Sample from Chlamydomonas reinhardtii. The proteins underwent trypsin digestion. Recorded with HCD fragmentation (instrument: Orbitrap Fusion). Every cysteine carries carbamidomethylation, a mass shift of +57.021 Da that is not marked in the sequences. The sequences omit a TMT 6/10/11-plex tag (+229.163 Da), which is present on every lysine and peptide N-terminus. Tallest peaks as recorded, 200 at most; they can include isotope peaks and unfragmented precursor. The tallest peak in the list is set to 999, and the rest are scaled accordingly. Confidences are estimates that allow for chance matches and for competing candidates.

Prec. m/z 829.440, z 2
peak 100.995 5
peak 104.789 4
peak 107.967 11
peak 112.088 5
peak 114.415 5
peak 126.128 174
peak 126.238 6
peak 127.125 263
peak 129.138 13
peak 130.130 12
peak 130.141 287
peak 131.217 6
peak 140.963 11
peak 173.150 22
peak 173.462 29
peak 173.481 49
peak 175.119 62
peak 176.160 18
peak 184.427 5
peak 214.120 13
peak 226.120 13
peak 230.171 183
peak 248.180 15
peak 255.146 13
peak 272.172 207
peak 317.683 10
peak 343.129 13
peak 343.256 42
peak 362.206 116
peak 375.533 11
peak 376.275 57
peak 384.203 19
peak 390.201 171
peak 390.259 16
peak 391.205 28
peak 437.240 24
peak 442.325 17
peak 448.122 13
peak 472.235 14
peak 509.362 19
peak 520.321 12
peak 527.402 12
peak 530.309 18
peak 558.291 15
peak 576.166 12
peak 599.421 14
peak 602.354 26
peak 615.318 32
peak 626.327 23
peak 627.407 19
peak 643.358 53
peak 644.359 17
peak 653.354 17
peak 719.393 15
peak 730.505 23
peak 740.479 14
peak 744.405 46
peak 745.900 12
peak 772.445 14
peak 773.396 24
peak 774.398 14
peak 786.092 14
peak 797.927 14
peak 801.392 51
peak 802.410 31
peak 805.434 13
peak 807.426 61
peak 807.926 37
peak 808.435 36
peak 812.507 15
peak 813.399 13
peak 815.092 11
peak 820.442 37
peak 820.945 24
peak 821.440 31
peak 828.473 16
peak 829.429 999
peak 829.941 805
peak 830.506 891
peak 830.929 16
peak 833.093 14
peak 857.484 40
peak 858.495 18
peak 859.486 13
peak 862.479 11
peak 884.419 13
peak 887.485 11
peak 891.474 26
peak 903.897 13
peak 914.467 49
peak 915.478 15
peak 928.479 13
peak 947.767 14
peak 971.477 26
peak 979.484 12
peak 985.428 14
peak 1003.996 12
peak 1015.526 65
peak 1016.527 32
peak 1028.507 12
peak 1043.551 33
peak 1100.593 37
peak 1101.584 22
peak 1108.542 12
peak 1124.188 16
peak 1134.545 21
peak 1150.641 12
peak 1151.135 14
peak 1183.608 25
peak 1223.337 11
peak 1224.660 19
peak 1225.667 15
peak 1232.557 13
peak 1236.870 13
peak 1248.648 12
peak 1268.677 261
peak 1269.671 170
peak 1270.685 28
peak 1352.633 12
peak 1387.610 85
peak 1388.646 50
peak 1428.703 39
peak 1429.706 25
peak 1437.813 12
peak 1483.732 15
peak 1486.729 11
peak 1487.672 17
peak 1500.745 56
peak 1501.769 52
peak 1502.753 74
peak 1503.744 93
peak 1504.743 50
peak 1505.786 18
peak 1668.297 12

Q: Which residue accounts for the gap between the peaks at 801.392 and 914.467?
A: The residue matching the gap of 113.075 is leucine or isoleucine (L/I), residue mass 113.084.

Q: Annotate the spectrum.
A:
y1: 175.119
y7: 643.358
y8: 744.405
y9: 857.484
y10: 1043.551
y11: 1100.593
y13: 1268.677
b1: 390.201
b3: 558.291
b4: 615.318
b5: 801.392
b6: 914.467
b7: 1015.526
b9: 1183.608
b13: 1483.732
y7-NH3: 626.327
a1: 362.206
a5: 773.396
precursor-H2O^2: 820.442
internal-PAG: 226.120
imm R-NH3: 112.088
whole tag: 230.171
tag reporter: 126.128
tag reporter: 127.125
tag reporter: 129.138
tag reporter: 130.130
tag reporter: 130.141
b1+i: 391.205
y7+i: 644.359
a5+i: 774.398
precursor-H2O^2+i: 820.945
precursor-H2O^2+2i: 821.440
y9+i: 858.495
b6+i: 915.478
b7+i: 1016.527
y13+i: 1269.671
y13+2i: 1270.685

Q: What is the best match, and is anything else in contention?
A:
1) CPAGWITPAAGTAR [almost certain, 99%]

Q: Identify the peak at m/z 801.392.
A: m/z: 801.392 | Ion: b5 | Description: the first 5 residues (CPAGW), charge 1+

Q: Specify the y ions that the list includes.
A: y1, y7, y8, y9, y10, y11 and y13.

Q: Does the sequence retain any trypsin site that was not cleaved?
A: None.